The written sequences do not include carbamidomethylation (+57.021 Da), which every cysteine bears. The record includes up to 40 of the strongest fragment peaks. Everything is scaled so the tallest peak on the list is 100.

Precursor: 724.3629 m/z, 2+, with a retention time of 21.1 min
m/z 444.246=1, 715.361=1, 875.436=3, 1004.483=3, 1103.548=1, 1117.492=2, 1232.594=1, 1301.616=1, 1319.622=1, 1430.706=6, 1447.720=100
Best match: KSEVEYYSMLAK [90%]
Molecular formula: C65H102N14O21S
Calculated monoisotopic mass: 1446.7065 Da
Precursor error: +3.3 ppm
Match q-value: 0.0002
Source protein: 60S ribosomal protein L30 (L914_18857, W2FTT6)
Organism: Phytophthora nicotianae
Order not shown by the fragments: Y6-M9, L10-A11
Fragment ions:
| m/z | ion |
|---|---|
| 875.436 | y_7 |
| 1004.483 | y_8 |
| 1103.548 | y_9 |
| 1232.594 | y_10 |
| 1319.622 | y_11 |
| 444.246 | b_4 |
| 1117.492 | b_9 |
| 1301.616 | b_11 |
| 715.361 | precursor-H2O++ |
| 1447.720 | precursor |

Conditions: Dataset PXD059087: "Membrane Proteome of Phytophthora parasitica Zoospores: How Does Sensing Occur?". Origin (species): Phytophthora nicotianae. Conditions of this sample: material: zoospore flagella membrane fraction; time: zoospore stage; medium: V8 liquid medium, then 2% water agar for 7 days, zoospores released in water; extract: membrane-enriched (Mem-PER), SDS-PAGE gel band in-gel tryptic digest. Peptides were produced with trypsin as the protease. Data were collected on timsTOF Pro.